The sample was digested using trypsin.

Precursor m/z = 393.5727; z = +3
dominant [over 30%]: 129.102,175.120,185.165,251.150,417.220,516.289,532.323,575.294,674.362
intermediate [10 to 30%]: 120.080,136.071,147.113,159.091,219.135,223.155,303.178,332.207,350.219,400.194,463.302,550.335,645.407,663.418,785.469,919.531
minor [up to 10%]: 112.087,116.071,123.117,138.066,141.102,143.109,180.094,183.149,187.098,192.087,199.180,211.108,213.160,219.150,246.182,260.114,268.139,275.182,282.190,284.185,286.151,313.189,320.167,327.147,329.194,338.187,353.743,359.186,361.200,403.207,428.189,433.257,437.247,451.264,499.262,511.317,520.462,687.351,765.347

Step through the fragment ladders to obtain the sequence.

Charge 3+ and m/z 393.5727 put the neutral mass of the precursor at 1177.696 Da.

In the y series, reading runs from the C-terminus and begins at water plus a proton (19.018):
y1 175.120: +156.102 = R
y 303.178: +128.058 = possibly Q, or A + G (order not shown)
y 417.220: +114.042 = N
y 516.289: +99.069 = V
The gap from the last y ion to the whole peptide (MH+) is 662.41, which corresponds to a gap of unknown composition

b series, N-terminal residue first, counted from a proton (1.007):
b2 251.150: +250.143 = possibly H + L/I (order not shown)
b3 350.219: +99.069 = V
b4 463.302: +113.083 = L/I
b5 550.335: +87.033 = S
b6 663.418: +113.083 = L/I

So far the sequence reads <gap 250.143>VLSLVN<gap 128.058>R, with masses in place of the unread parts. L stands for leucine or isoleucine, which have the same mass.

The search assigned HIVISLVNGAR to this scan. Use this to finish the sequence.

HI accounts for the 250.143 gap (calc. 250.143).
GA accounts for the 128.058 gap (calc. 128.059).
The peptide's calculated mass is 1177.693 Da.

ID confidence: 99%
Peak assignments: 112.087 imm. R-NH3; 175.120 y1+; 185.165 IV-CO internal; 213.160 IV internal; 223.155 a2+; 251.150 b2+; 286.151 y3-NH3+; 303.178 y3+; 350.219 b3+; 400.194 y4-NH3+; 417.220 y4+; 463.302 b4+; 499.262 y5-NH3+; 516.289 y5+; 532.323 b5-H2O+; 550.335 b5+; 645.407 b6-H2O+; 663.418 b6+